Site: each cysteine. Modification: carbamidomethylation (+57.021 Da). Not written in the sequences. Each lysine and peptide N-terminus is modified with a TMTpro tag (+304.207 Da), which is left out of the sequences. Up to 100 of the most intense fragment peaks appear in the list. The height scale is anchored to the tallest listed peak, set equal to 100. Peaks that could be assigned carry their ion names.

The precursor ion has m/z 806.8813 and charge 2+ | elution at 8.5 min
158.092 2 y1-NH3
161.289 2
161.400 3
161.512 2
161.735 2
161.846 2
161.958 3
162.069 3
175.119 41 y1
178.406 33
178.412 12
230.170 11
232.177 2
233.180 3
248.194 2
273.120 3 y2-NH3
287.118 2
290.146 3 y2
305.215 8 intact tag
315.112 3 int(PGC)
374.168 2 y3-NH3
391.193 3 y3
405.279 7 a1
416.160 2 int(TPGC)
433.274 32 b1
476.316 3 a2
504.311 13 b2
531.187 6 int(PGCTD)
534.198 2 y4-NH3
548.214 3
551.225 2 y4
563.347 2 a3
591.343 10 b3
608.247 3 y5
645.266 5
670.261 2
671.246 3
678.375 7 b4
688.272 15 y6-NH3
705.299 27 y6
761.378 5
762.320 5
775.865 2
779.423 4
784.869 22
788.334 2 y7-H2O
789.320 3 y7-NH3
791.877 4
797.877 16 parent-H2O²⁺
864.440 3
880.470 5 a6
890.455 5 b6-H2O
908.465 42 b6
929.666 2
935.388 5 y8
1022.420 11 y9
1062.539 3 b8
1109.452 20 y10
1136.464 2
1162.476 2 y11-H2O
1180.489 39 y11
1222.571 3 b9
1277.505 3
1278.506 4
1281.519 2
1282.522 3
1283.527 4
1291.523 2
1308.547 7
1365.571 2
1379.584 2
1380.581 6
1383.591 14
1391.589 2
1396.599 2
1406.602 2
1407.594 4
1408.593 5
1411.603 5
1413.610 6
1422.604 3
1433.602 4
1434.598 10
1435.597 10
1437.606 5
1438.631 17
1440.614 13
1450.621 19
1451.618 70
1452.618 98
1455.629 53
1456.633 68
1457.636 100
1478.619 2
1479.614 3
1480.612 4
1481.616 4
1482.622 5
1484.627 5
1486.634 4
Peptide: QASSETPGCTDR, 0.99
Chemical formula: C57[13C]7H106N18[15N]2O26S | Explained intensity: 33% | From protein: TBC1 domain family member 5 (TBC1D5, Q92609) | Protein's organism: Homo sapiens | Neutral mass: 1611.748 Da | Residues the ladder does not order: E5-T6

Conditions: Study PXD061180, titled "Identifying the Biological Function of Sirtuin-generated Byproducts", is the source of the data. Source organism: Homo sapiens. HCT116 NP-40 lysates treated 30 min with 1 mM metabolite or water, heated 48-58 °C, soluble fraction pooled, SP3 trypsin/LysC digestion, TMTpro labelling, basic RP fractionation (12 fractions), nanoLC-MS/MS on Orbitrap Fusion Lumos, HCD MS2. Recorded for this sample: strain: HCT116; material: cell lysate; extract: soluble fraction after 48-58 °C heat gradient; multiplexed treatments: water control, O-acetyl-ADP-ribose, ADP-ribose, nicotinamide, NAD, AMP (1 mM each). Digestion protease: trypsin. Peptides were fragmented with HCD and the spectra were recorded on Orbitrap Fusion Lumos.